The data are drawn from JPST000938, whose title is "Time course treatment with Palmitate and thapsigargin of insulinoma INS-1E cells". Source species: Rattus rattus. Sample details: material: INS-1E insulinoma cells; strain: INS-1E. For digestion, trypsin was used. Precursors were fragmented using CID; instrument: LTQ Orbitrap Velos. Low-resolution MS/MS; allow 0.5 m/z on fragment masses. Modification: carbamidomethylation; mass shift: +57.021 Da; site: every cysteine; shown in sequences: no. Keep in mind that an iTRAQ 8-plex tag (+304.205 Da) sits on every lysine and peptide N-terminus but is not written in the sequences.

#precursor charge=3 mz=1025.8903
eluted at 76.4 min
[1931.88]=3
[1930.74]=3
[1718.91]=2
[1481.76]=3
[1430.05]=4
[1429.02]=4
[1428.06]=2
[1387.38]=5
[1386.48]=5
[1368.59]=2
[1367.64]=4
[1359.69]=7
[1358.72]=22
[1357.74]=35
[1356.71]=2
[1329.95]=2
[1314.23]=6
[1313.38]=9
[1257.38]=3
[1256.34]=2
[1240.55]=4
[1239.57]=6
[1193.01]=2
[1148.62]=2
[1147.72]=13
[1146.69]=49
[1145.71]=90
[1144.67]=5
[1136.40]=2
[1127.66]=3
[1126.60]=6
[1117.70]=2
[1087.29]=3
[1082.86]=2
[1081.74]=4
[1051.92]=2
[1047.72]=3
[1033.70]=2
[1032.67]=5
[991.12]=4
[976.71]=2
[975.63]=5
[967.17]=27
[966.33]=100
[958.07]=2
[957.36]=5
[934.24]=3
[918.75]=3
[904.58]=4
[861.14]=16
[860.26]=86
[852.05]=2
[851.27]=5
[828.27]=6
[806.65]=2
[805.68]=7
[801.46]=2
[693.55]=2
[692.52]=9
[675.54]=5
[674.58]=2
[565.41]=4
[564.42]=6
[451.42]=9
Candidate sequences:
1. LM[+15.9949]PLEAGIPDPPNM[+15.9949]SEELIQLK, near certain, 99%
PTMs: oxidation on M2 and oxidation on M14; Calculated monoisotopic mass: 3074.6493 Da; Mass error: -0.1 ppm; Cleavages seen: 12 of 21; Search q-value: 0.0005; Measured neutral mass: 3074.649 Da
Assignments: 451.42 -> y1 | 564.42 -> y2 | 565.41 -> b2 | 674.58 -> y3-H2O | 675.54 -> y3-NH3 | 692.52 -> y3 | 693.55 -> y3 isotope | 805.68 -> y4 | 806.65 -> y4 isotope | 860.26 -> y12^2+ | 904.58 -> b5 | 918.75 -> y5 | 966.33 -> y14^2+ | 975.63 -> b6 | 976.71 -> b6 isotope | 1032.67 -> b7 | 1033.70 -> b7 isotope | 1047.72 -> y6 | 1145.71 -> b8 | 1146.69 -> b8 isotope | 1256.34 -> y20^2+ | 1313.38 -> b21^2+ | 1357.74 -> b10 | 1358.72 -> b10 isotope | 1718.91 -> y12